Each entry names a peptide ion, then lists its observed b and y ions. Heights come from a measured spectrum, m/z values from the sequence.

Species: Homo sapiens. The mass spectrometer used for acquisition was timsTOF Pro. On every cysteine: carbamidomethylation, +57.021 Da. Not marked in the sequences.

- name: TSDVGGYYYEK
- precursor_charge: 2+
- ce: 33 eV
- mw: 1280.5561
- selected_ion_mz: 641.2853
m/z|相対強度 [%]|帰属
276.155|42.5|y2
304.114|64.9|b3
403.182|17.2|b4
439.219|25.4|y3
460.204|26.9|b5
517.225|25.4|b6
602.282|6.7|y4
680.289|33.6|b7
765.345|44.0|y5
822.367|33.6|y6
879.388|100.0|y7
978.457|37.3|y8
1093.484|64.9|y9
1180.516|41.8|y10

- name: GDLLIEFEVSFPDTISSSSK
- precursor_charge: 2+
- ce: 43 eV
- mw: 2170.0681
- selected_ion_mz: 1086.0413
m/z|相対強度 [%]|帰属
399.224|37.5|b4
512.308|71.4|b5
917.461|41.1|b8
921.452|67.9|y9
1016.530|75.0|b9
1068.521|100.0|y10
1155.553|35.7|y11
1254.621|85.7|y12

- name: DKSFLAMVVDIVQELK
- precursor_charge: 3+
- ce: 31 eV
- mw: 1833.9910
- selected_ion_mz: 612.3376
m/z|相対強度 [%]|帰属
244.129|45.2|b2
260.197|100.0|y2
331.161|25.8|b3
365.229|48.4|y6^2
389.239|30.6|y3
446.733|41.9|b8^2
517.298|44.4|y4
591.314|14.5|b5
616.366|54.8|y5
662.351|34.7|b6
729.451|64.5|y6
793.391|42.7|b7
844.477|38.7|y7
892.460|47.6|b8
943.546|69.3|y8
991.528|30.6|b9
1042.614|30.6|y9
1106.555|35.5|b10

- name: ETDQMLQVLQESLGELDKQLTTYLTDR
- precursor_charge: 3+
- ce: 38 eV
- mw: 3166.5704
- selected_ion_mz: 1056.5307
m/z|相対強度 [%]|帰属
619.841|82.7|y10^2
826.928|79.3|y14^2
846.366|100.0|b7
1055.537|37.9|y18^2
1058.519|93.1|b9
1112.079|67.2|y19^2
1161.613|20.7|y20^2
1225.642|41.4|y21^2
1282.184|60.4|y22^2
1347.705|86.2|y23^2
1469.247|53.4|y25^2

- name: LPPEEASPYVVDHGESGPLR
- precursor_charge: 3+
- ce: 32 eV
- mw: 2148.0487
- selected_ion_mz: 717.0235
m/z|相対強度 [%]|帰属
426.720|51.6|y8^2
484.233|28.3|y9^2
529.309|17.9|y5
533.767|34.8|y10^2
566.282|20.1|b5
637.319|29.9|b6
658.352|4.9|y6
713.360|19.0|y13^2
715.373|13.0|y7
717.849|22.3|b13^2
724.351|40.8|b7
756.876|10.9|y14^2
792.394|28.8|y15^2
852.432|4.9|y8
921.437|42.4|y17^2
967.459|40.8|y9
969.963|100.0|y18^2

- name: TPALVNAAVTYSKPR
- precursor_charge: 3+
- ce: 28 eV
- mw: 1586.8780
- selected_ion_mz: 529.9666
m/z|相対強度 [%]|帰属
272.172|37.4|y2
325.685|84.3|y5^2
376.208|62.6|y6^2
383.229|46.9|b4
400.267|18.3|y3
425.743|72.2|y7^2
461.261|37.4|y8^2
482.297|39.1|b5
487.299|67.8|y4
496.780|53.9|y9^2
596.340|55.7|b6
603.336|18.3|y11^2
650.362|53.0|y5
659.878|45.2|y12^2
667.377|29.6|b7
695.396|100.0|y13^2
707.390|7.8|b14^2
738.414|57.4|b8
743.922|33.0|y14^2
751.410|48.7|y6
850.478|7.8|y7
921.515|50.4|y8
992.552|9.6|y9
1106.595|35.6|y10
1205.664|17.4|y11

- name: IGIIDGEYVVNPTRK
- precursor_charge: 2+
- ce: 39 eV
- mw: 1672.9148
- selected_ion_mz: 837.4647
m/z|相対強度 [%]|帰属
284.197|100.0|b3
397.281|55.6|b4
501.314|20.0|y4
615.357|60.0|y5
698.372|55.6|b7
714.426|71.1|y6
813.494|64.5|y7
960.504|44.4|b9
976.557|77.8|y8
1162.621|22.2|y10
1277.648|66.7|y11
1390.733|22.2|y12

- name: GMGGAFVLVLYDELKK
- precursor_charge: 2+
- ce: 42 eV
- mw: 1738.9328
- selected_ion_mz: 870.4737
m/z|相対強度 [%]|帰属
303.112|51.1|b4
374.149|54.3|b5
388.292|55.4|y3
517.334|58.7|y4
521.218|60.9|b6
620.286|45.7|b7
632.361|50.0|y5
733.370|25.0|b8
795.425|52.2|y6
832.439|46.7|b9
908.509|41.3|y7
945.523|46.7|b10
1007.577|9.8|y8
1120.661|100.0|y9
1219.730|19.6|y10
1223.613|52.2|b12
1366.798|47.8|y11
1437.835|10.9|y12
1465.740|37.0|b14

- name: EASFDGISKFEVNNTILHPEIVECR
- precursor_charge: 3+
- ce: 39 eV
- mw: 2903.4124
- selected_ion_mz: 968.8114
m/z|相対強度 [%]|帰属
550.214|27.7|b5
563.261|43.1|y4
902.440|76.9|y7
911.959|61.5|y15^2
985.494|75.4|y16^2
1001.997|100.0|b18^2
1039.499|16.9|y8
1049.541|61.5|y17^2
1082.515|69.2|b10
1093.057|50.8|y18^2
1152.583|13.8|y9
1221.121|49.2|b22^2
1235.623|13.8|y21^2

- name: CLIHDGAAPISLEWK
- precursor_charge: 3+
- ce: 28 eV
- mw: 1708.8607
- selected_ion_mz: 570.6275
m/z|相対強度 [%]|帰属
333.192|52.8|y2
348.660|79.8|b6^2
384.179|56.2|b7^2
419.697|43.8|b8^2
436.747|78.7|y7^2
524.265|20.2|b4
524.766|43.8|b10^2
662.351|57.3|y5
696.313|100.0|b6
767.350|41.6|b7
775.422|44.9|y14^2
775.435|24.7|y6
838.388|28.1|b8
872.488|31.5|y7
1071.583|49.4|y10

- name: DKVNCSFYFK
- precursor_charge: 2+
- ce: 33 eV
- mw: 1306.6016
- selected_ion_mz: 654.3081
m/z|相対強度 [%]|帰属
244.129|58.4|b2
294.181|32.6|y2
343.198|89.9|b3
457.241|58.4|b4
457.245|43.8|y3
604.313|47.2|y4
617.271|42.7|b5
691.345|37.1|y5
851.372|25.9|b7
851.376|80.9|y6
965.419|43.8|y7
1014.435|25.9|b8
1064.487|100.0|y8
1161.503|57.3|b9

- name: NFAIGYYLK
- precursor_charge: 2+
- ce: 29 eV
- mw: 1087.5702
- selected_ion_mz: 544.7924
m/z|相対強度 [%]|帰属
262.119|29.9|b2
333.156|13.2|b3
423.260|28.7|y3
586.324|19.2|y4
643.345|100.0|y5
756.429|28.1|y6
827.466|32.9|y7
829.388|17.4|b7
974.535|12.0|y8

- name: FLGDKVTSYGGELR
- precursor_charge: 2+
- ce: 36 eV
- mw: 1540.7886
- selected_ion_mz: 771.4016
m/z|相対強度 [%]|帰属
261.160|55.6|b2
288.203|59.3|y2
318.181|42.0|b3
433.208|71.6|b4
474.267|55.6|y4
531.289|100.0|y5
660.372|90.1|b6
694.352|35.8|y6
761.419|56.8|b7
781.384|77.8|y7
882.432|62.9|y8
981.500|95.1|y9
1109.595|25.9|y10
1224.622|90.1|y11
1254.600|12.3|b12
1281.643|13.6|y12
1367.684|22.2|b13